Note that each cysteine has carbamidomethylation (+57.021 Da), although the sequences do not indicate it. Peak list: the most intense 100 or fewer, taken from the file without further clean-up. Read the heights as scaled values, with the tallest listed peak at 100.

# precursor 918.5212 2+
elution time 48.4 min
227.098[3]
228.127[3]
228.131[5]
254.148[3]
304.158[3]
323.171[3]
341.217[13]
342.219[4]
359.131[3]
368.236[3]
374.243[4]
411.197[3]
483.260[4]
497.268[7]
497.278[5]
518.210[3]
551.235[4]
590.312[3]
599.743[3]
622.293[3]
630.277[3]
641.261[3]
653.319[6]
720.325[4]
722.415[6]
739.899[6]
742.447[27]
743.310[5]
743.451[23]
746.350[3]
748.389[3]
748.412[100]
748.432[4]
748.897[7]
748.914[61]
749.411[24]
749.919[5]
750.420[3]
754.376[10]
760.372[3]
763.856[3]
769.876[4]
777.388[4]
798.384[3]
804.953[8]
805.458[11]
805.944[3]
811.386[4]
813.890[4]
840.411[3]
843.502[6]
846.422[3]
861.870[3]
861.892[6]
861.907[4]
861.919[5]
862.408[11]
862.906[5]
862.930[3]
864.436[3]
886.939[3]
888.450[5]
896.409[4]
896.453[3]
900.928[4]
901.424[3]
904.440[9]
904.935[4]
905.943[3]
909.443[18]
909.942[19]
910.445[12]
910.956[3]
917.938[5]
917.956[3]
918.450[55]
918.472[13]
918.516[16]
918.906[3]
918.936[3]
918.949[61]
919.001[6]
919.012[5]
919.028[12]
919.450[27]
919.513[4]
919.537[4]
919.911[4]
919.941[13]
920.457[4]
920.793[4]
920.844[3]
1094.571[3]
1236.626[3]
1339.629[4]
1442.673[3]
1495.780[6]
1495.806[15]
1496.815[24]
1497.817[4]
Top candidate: NIIPQQGELTPGTLNIK (fairly confident)
Modified residues: none; Chemical formula: C81H138N22O26; Precursor error: +6.9 ppm; Bond coverage: 5 of 16; Organism: Candidatus Lokiarchaeum; Stretches of unproven order: N1-I2, P4-L9, P11-L14, N15-K17
Fragment matches:
228.13 → b2
341.22 → b3
342.22 → b3 13C
374.24 → y3
411.20 → int PQQG
483.26 → int PGTLN
739.90 → y14-NH3++
742.45 → y7
743.45 → y7 13C
748.41 → y14++
748.91 → y14++ 13C
749.41 → y14++ 13C2
749.92 → y14++ 13C3
804.95 → y15++
805.46 → y15++ 13C
843.50 → y8
918.52 → precursor++
1094.57 → b10
1495.81 → y14
1496.82 → y14 13C
1497.82 → y14 13C2

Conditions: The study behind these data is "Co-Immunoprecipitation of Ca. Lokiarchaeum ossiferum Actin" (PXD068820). organism=Candidatus Lokiarchaeum ossiferum. Recorded for this sample: material: formaldehyde-crosslinked cell lysate; treatment: anti-Lokiactin antibody pull-down; extract: immunoprecipitation, on-bead digest. The protease used was trypsin. Instrument of acquisition: timsTOF HT.